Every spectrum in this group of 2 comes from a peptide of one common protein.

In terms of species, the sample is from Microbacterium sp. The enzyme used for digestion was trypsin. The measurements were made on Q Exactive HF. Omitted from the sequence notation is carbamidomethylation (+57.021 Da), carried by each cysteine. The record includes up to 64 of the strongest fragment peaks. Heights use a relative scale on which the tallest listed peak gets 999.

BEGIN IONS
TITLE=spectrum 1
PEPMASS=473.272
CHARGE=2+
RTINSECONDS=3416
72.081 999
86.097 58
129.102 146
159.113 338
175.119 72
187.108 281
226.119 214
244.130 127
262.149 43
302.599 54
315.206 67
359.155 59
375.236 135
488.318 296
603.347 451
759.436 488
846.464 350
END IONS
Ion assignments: 72.08 (imm. V), 86.10 (imm. L/I), 159.11 (a2), 175.12 (y1), 187.11 (b2), 226.12 (b3-H2O), 244.13 (b3), 262.15 (y2), 359.16 (internal SGVD), 375.24 (y3), 488.32 (y4), 603.35 (y5), 759.44 (y7), 846.46 (y8)
Rank 1: VSGVDILSR (99%)

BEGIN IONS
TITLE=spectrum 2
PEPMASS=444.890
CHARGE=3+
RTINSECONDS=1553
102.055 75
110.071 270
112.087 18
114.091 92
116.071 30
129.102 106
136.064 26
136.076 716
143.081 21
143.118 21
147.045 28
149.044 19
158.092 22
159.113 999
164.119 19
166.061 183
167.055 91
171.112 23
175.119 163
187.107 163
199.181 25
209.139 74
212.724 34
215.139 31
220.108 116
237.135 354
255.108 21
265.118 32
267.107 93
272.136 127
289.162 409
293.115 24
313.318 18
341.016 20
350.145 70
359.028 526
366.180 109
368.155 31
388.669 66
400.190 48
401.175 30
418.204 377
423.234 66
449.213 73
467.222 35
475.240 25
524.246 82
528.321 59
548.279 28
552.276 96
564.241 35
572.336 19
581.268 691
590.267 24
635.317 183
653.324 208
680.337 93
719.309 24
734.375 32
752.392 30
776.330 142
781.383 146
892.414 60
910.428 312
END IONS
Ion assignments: 102.06 (imm. E), 110.07 (imm. H), 112.09 (imm. R-NH3), 136.08 (imm. Y), 158.09 (y1-NH3), 159.11 (a2), 175.12 (y1), 187.11 (b2), 209.14 (internal VH-CO), 237.14 (internal VH), 265.12 (internal YE-CO), 267.11 (internal HE), 272.14 (y2-NH3), 289.16 (y2), 293.12 (internal YE), 350.15 (internal HET-H2O), 368.16 (internal HET), 400.19 (y3-H2O), 401.18 (y3-NH3), 418.20 (y3), 423.23 (b4), 467.22 (internal VHET), 524.25 (y8^2), 552.28 (b5), 564.24 (y4-NH3), 581.27 (y4), 635.32 (b6-H2O), 653.32 (b6), 680.34 (y5), 734.38 (b7-H2O), 752.39 (b7), 781.38 (y6), 892.41 (y7-H2O), 910.43 (y7)
Rank 1: SVVHETVYENR (99%)

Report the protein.
UDP-N-acetylglucosamine 1-carboxyvinyltransferase (murA, A0ACD4B1I0, Microbacterium maritypicum).

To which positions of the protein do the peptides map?
SVVHETVYENR (343-353), VSGVDILSR (427-435).

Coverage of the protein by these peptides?
Of 455 residues, they cover 20 (4%).